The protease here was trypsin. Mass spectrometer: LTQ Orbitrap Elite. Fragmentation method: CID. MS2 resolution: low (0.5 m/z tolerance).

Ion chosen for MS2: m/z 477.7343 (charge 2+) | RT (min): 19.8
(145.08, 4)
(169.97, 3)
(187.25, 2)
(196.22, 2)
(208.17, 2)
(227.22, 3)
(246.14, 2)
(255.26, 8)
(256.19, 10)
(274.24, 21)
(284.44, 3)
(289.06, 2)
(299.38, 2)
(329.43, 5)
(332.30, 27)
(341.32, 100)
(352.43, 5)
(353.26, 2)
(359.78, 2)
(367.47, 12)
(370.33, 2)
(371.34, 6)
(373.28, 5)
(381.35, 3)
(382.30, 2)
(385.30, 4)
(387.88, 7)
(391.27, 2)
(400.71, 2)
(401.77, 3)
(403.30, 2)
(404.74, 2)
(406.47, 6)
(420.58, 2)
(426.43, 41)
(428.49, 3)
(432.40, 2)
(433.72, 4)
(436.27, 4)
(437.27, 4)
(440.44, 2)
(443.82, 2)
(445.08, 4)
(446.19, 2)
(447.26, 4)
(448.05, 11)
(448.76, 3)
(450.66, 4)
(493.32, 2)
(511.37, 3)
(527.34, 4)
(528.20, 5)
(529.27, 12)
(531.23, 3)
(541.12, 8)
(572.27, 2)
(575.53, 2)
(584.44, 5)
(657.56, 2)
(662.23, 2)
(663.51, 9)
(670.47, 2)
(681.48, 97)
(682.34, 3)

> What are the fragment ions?
y3 329.43, y4 426.43, y5 527.34, y6 584.44, y7 681.48, y7(2+) 341.32, b2 145.08, b3 274.24, b4 371.34, b6 529.27, y7-H2O 663.51, y7-H2O(2+) 332.30, b3-H2O 256.19, b6-H2O 511.37, y7 isotope 682.34

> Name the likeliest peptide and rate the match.
SGEPGTPGPR
Reliability: almost certain, 99%
Alternative assignments: none

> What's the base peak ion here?
m/z 341.32 = y7(2+); the last 7 residues (PGTPGPR), charge 2+.